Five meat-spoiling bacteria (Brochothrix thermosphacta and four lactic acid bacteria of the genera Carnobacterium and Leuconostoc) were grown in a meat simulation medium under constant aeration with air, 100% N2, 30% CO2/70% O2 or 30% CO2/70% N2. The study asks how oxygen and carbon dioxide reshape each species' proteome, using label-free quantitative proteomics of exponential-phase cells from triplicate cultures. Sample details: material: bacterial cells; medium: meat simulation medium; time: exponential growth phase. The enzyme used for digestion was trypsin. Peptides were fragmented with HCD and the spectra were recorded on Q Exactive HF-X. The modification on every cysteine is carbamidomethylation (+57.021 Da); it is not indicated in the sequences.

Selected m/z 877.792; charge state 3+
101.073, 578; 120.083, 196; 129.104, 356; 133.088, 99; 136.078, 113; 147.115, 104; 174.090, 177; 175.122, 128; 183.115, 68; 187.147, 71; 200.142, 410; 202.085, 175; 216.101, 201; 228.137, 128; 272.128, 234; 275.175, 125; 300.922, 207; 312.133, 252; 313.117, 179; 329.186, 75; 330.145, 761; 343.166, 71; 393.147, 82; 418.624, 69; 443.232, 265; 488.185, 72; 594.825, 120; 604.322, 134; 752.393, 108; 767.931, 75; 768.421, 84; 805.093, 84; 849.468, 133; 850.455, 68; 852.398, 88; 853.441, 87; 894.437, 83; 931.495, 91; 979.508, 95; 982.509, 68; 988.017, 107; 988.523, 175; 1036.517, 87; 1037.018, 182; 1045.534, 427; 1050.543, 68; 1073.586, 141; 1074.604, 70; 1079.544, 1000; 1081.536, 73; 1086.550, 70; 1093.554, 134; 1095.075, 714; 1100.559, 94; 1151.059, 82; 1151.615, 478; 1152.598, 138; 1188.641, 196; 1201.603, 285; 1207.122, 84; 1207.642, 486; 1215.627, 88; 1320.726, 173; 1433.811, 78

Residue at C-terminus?
Arginine, R.

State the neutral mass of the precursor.
2630.354 Da, the result of (m/z minus 1.00728) times 3.

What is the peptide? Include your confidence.
NSQIVDNYYTLIKPETPFFWR [confident, 99%]

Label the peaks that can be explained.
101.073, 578 [immonium Q]; 120.083, 196 [immonium F]; 129.104, 356 [none]; 133.088, 99 [none]; 136.078, 113 [immonium Y]; 147.115, 104 [none]; 174.090, 177 [a2]; 175.122, 128 [y1]; 183.115, 68 [none]; 187.147, 71 [none]; 200.142, 410 [none]; 202.085, 175 [b2]; 216.101, 201 [int SQ]; 228.137, 128 [none]; 272.128, 234 [none]; 275.175, 125 [none]; 300.922, 207 [none]; 312.133, 252 [b3-H2O]; 313.117, 179 [b3-NH3]; 329.186, 75 [int SQI]; 330.145, 761 [b3]; 343.166, 71 [none]; 393.147, 82 [int DNY]; 418.624, 69 [none]; 443.232, 265 [b4]; 488.185, 72 [none]; 594.825, 120 [none]; 604.322, 134 [y9++]; 752.393, 108 [y5]; 767.931, 75 [y12++]; 768.421, 84 [none]; 805.093, 84 [none]; 849.468, 133 [y13++]; 850.455, 68 [none]; 852.398, 88 [none]; 853.441, 87 [y6]; 894.437, 83 [none]; 931.495, 91 [b16-H2O++]; 979.508, 95 [y15-NH3++]; 982.509, 68 [none]; 988.017, 107 [y15++]; 988.523, 175 [y15++ isotope]; 1036.517, 87 [y16-H2O++]; 1037.018, 182 [y16-NH3++]; 1045.534, 427 [y16++]; 1050.543, 68 [none]; 1073.586, 141 [none]; 1074.604, 70 [none]; 1079.544, 1000 [y8]; 1081.536, 73 [none]; 1086.550, 70 [y17-NH3++]; 1093.554, 134 [none]; 1095.075, 714 [y17++]; 1100.559, 94 [none]; 1151.059, 82 [none]; 1151.615, 478 [y18++]; 1152.598, 138 [none]; 1188.641, 196 [none]; 1201.603, 285 [none]; 1207.122, 84 [y19-NH3++]; 1207.642, 486 [y9]; 1215.627, 88 [y19++]; 1320.726, 173 [y10]; 1433.811, 78 [y11]

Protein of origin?
DNA polymerase III polC-type (CKN69_06970, A0A7Z8D0I1, Carnobacterium divergens), residues 28 to 48; number of other genes with the same peptide: 1.

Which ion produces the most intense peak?
Assignment for m/z 1079.544: y8, i.e. the last 8 residues (PETPFFWR), charge 1+.

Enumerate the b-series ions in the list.
b2, b3 and b4.